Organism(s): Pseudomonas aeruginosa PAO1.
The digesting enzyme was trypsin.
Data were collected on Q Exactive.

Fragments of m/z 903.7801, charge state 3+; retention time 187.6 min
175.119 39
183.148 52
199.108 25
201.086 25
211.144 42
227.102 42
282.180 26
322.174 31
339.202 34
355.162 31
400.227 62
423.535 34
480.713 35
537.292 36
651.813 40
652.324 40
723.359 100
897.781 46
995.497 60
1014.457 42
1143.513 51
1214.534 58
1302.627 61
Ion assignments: 175.119 y1 | 400.227 y3 | 537.292 y4 | 723.359 y6 | 1014.457 y8 | 1143.513 y9 | 1214.534 y10 | 339.202 b3 | 322.174 b3-NH3 | 897.781 precursor-H2O+++ | 183.148 internal PL-CO | 199.108 internal PE-CO | 201.086 internal AE | 211.144 internal PL | 227.102 internal PE | 355.162 internal PEQ
Candidate: QPLPEQAEAFVATLAEYQGEHPQR
Confidence: high
Calculated monoisotopic mass: 2708.3194 Da; Precursor mass error: -0.4 ppm; Intensity explained: 71%; Cleavages seen: 8 of 23; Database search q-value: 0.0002; Protein match: HAMP domain-containing protein (PA0172, Q9I6W0)